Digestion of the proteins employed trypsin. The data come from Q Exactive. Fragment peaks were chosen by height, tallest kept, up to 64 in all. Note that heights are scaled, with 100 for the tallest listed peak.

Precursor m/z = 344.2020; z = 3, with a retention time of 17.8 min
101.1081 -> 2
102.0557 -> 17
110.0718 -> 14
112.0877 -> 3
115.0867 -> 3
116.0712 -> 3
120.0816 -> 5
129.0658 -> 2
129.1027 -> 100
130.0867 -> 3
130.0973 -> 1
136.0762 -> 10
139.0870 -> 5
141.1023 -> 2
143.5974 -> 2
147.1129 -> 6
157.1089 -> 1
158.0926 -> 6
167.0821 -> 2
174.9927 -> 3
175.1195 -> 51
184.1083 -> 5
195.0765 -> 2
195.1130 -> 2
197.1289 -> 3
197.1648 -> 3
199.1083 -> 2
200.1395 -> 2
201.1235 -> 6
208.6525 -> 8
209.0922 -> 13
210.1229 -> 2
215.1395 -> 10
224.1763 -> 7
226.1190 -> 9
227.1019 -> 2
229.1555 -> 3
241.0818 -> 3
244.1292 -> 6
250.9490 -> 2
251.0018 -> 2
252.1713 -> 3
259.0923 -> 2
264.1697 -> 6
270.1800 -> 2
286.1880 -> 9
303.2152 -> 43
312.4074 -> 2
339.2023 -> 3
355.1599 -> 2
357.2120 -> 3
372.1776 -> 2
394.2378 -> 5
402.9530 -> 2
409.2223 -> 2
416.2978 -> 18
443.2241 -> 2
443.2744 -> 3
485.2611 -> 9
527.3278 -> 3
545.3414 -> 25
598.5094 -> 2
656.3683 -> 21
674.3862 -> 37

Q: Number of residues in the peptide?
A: 8 residues long.

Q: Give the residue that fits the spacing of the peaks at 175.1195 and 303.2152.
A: The residue mass of lysine (K) is 128.0950, which matches the gap of 128.0957.

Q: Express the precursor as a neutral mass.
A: 1029.584 Da, calculated as (m/z − 1.00728) × 3.

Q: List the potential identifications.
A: DKIEEIKR 0.98

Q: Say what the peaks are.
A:
- immonium K, 101.1081
- immonium E, 102.0557
- immonium R-NH3, 112.0877
- y(2)-NH3++, 143.5974
- y(1)-H2O+, 157.1089
- y(1)-NH3+, 158.0926
- y(1)+, 175.1195
- y(3)-NH3++, 200.1395
- y(3)++, 208.6525
- b(2)-H2O+, 226.1190
- b(2)-NH3+, 227.1019
- int. EE-H2O, 241.0818
- b(2)+, 244.1292
- int. EE, 259.0923
- y(4)-H2O++, 264.1697
- y(2)-NH3+, 286.1880
- y(2)+, 303.2152
- b(3)-H2O+, 339.2023
- b(3)+, 357.2120
- int. IEE, 372.1776
- y(6)++, 394.2378
- y(3)+, 416.2978
- int. IEEI, 485.2611
- y(4)-H2O+, 527.3278
- y(4)+, 545.3414
- y(5)-H2O+, 656.3683
- y(5)+, 674.3862

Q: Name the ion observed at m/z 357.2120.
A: m/z 357.2120 = b(3)+; the first 3 residues (DKI), charge 1+.

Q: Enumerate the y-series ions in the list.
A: y1, y2, y3, y4, y5 and y6.